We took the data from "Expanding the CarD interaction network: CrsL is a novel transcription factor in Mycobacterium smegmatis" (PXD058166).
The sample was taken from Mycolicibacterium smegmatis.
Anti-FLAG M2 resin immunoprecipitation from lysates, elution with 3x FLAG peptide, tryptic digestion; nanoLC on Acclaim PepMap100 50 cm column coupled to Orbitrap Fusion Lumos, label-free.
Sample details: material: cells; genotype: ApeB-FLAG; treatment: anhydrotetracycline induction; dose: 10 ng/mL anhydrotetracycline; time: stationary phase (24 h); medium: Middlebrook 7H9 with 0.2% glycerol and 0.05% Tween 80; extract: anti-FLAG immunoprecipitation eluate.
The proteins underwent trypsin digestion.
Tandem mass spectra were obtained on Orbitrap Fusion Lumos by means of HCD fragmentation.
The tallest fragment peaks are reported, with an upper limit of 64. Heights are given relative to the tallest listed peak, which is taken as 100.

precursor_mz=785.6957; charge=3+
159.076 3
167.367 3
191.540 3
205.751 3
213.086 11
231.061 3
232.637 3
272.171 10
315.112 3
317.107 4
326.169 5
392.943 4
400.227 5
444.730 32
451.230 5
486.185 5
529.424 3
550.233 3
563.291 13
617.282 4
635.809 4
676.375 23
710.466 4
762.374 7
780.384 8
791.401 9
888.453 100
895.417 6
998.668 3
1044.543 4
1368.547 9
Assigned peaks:
int. PD: 213.086
int. DD: 231.061
y2: 272.171
int. PDI: 326.169
y3: 400.227
y7²⁺: 444.730
b4: 451.230
y4: 563.291
y5: 676.375
b7-H2O: 762.374
b7: 780.384
y6: 791.401
y7: 888.453
b8: 895.417
y9: 1044.543
b13: 1368.547
Proposed sequence: IHEAETVDADDDGVPDIYQPR, 0.99
Modified residues: none; Elemental formula: C100H151N27O39; Error: -0.4 ppm; Intensity explained: 83%; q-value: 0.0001; Precursor neutral mass: 2354.065 Da; Order not fixed by the main ion series: I1-A4, E5-V7, A9-D12, P20-R21